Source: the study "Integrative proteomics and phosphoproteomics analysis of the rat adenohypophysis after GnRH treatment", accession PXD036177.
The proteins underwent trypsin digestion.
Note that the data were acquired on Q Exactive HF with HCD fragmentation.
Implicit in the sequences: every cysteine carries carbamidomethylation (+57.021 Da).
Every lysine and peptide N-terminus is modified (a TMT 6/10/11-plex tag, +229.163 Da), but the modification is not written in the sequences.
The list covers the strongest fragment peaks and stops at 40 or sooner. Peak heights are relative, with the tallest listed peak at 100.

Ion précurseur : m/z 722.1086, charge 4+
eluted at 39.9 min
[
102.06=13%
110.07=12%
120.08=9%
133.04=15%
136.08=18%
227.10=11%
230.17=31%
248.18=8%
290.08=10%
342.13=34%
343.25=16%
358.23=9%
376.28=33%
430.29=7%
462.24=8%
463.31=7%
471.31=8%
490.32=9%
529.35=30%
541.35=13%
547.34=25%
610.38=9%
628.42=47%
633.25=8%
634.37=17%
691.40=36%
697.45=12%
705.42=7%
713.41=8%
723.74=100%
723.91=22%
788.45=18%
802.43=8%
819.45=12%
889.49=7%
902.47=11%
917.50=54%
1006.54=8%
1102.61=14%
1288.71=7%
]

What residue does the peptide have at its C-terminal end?
K, that is, lysine.

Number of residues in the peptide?
Residue count: 23.

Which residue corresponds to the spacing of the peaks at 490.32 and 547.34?
Measured gap 57.02 versus residue mass 57.02: a match to glycine (G).

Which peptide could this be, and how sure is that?
1. VTVVCEPEDYGAVAAEM[Oxidation]QGSGNK	99%

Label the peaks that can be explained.
y1 (376.28); y2 (490.32); y3 (547.34); y4 (634.37); y5 (691.40); y6 (819.45); b2 (430.29); b3 (529.35); b4 (628.42); b5 (788.45); b6 (917.50); y6-NH3 (802.43); int EP (227.10); int CE (290.08); int PED (342.13); int PEDYGA (633.25); imm(E) (102.06); imm(C(cam)) (133.04); imm(Y) (136.08); cleaved tag (230.17)